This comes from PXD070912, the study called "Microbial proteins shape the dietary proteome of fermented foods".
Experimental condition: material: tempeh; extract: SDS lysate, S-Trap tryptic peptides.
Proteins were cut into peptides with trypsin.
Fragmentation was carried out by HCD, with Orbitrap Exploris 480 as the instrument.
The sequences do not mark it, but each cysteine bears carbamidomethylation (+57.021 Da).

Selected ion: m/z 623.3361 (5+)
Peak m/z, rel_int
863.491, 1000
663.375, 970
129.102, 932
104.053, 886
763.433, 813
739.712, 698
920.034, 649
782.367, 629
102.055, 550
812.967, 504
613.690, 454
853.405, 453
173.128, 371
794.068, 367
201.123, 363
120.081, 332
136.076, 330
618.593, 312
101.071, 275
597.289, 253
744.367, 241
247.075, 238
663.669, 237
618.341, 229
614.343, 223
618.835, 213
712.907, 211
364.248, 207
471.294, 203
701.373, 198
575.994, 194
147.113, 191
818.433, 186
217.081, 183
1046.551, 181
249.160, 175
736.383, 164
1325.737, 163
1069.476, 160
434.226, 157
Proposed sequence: MDQVKAAMENGVLTVTVPKEEDKKPQVK [0.90]
Molecular formula: C134H230N36O44S2; Intensity explained: 62%; Backbone bonds with an ion: 11 of 27
Identified fragments: Q immonium (101.071), E immonium (102.055), M immonium (104.053), y1-18 (129.102), y1 (147.113), int TV-28 (173.128), int TV (201.123), b2 (247.075), y6(2+) (364.248), y4 (471.294), y15(3+) (575.994), y16(3+) (613.690), y11(2+) (663.375), y12(2+) (712.907), b7 (744.367), y13(2+) (763.433), y14(2+) (812.967), y15(2+) (863.491), y16(2+) (920.034), y11 (1325.737)
Probable second peptide in the scan: EKLQDIASEAGQYSAEK, 3+, precursor 622.97. Ions: y4 (434.226), y5 (597.289), y7 (782.367), y8 (853.405), y10 (1069.476)